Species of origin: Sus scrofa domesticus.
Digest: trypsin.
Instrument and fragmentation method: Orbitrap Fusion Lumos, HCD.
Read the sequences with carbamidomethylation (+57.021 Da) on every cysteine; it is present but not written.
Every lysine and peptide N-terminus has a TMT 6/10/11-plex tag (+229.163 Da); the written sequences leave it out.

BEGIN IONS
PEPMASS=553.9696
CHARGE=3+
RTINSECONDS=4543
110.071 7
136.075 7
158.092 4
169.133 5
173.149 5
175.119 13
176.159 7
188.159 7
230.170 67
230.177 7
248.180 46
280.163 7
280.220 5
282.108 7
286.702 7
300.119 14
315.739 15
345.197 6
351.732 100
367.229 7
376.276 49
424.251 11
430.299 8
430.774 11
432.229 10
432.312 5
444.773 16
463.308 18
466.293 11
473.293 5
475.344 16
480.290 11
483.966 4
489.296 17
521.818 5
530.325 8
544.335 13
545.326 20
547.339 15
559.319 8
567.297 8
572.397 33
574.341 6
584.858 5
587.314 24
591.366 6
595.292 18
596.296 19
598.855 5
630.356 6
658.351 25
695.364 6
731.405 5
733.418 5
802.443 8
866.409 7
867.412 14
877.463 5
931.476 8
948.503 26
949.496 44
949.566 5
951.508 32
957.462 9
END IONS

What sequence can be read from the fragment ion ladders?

At charge 3+, a precursor m/z of 553.9696 gives a neutral mass of 1658.887 Da.

Beginning at water plus a proton (19.018), read the y ions from the C-terminus:
y1 376.276: +357.258 = K(+229.16)
y2 475.344: +99.068 = V
y3 572.397: +97.053 = P
Last y ion to MH+: 1087.50 = a stretch that the mass alone does not identify

Stepping through the b ions from the N-terminus, beginning from a proton (1.007):
b1 367.229: +366.222 = H with the terminal +229.16
b2 424.251: +57.022 = G
b3 587.314: +163.063 = Y
b4 658.351: +71.037 = A
b ion 957.462: +299.111 = a stretch that the mass alone does not identify

Between the cleavages of b 957.462 and y 572.397, by the precursor mass: 131.04 = M

Putting the steps together: HGYA[gap 299.111]MPVK. This is not a full sequence.

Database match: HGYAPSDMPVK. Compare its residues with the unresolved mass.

299.111 Da is PSD, whose residues add up to 299.112.
The whole peptide comes to 1658.886 Da, against 1658.887 measured.

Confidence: 0.99
Peak annotations:
110.071: immonium H
136.075: immonium Y
230.170: whole tag
282.108: internal PSD-H2O
286.702: y3^2
300.119: internal PSD
367.229: b1
376.276: y1
424.251: b2
475.344: y2
559.319: a3
572.397: y3
587.314: b3
630.356: a4
658.351: b4
957.462: b7